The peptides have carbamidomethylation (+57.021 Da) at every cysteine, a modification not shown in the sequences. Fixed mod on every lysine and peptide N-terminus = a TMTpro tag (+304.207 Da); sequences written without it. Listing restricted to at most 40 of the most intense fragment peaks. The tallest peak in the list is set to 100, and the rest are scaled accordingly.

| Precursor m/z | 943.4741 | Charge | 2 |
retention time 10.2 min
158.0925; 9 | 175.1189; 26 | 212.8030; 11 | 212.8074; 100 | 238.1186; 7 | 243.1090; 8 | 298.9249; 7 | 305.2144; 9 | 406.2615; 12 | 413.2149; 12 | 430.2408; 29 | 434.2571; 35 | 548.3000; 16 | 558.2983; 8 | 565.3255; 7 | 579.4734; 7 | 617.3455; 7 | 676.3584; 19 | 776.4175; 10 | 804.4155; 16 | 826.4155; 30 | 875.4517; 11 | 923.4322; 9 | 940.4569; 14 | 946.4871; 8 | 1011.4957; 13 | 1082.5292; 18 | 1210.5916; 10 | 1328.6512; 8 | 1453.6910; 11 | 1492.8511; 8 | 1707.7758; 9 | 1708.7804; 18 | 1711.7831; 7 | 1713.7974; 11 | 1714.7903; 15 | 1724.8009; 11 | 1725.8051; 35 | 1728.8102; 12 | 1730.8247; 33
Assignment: ENQQAANGPNQPSAR (confidence 0.99)
Modified residues: only the fixed ones; Calculated monoisotopic mass: 1884.9363 Da; Precursor mass error: -1.4 ppm; Share of listed intensity explained: 51%; Precursor neutral mass: 1884.934 Da; Order taken from the database: G8-N10, P12-A14
Fragment matches: 434.26: b1, 826.42: y8, 430.24: y4, 175.12: y1, 676.36: b3, 1082.53: y11, 804.42: b4, 548.30: b2, 940.46: y9, 1011.50: y10, 406.26: a1, 413.21: y4-NH3, 875.45: b5, 1210.59: y12, 776.42: a4, 158.09: y1-NH3, 923.43: y9-NH3, 305.21: intact tag, 558.30: y5, 946.49: b6, 243.11: int. NQ, 1328.65: b10

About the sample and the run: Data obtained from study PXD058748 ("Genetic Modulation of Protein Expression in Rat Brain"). Material from Rattus norvegicus was analysed. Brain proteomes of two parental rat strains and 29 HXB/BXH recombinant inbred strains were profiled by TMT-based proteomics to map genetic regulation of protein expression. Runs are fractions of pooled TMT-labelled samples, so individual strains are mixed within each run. Recorded for this sample: material: whole brain. The proteins were cleaved with trypsin. MS/MS on Orbitrap Fusion, fragmentation by HCD.